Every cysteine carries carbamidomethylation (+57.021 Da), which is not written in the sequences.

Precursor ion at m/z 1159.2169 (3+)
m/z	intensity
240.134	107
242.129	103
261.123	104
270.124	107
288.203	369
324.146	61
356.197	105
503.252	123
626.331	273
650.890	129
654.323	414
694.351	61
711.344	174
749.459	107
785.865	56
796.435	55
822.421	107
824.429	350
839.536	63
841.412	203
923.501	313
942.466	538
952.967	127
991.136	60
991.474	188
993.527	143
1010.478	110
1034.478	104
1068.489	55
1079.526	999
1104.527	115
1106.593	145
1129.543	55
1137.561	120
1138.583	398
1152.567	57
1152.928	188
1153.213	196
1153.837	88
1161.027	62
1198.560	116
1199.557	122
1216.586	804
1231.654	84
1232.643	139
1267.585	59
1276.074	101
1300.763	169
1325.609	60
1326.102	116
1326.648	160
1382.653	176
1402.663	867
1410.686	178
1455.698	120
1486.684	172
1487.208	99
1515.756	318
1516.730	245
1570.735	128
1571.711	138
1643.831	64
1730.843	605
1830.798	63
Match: YPIEH(ox)GIVTNWDDM(ox)EKIWHHTFYNELR
Reliability: more likely than not, 70%
Next best: other, less likely, 30%
Precursor neutral mass: 3474.629 Da
Fragment matches: 288.203 = y2, 694.351 = y5, 841.412 = y6, 942.466 = y7, 1079.526 = y8, 1216.586 = y9, 1402.663 = y10, 1515.756 = y11, 1643.831 = y12, 822.421 = y12²⁺, 1276.074 = y19²⁺, 1325.609 = y20²⁺, 261.123 = b2, 503.252 = b4, 1326.648 = b11, 1267.585 = b20²⁺, 1199.557 = y9-NH3, 356.197 = b3-H2O, 1153.213 = parent-H2O³⁺, 324.146 = internal WH, 1326.102 = y20²⁺+i

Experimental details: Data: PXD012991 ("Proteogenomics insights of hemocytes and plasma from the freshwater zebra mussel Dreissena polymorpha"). This sample is of Dreissena polymorpha origin. The peptides result from digestion with trypsin. Spectra from Q Exactive.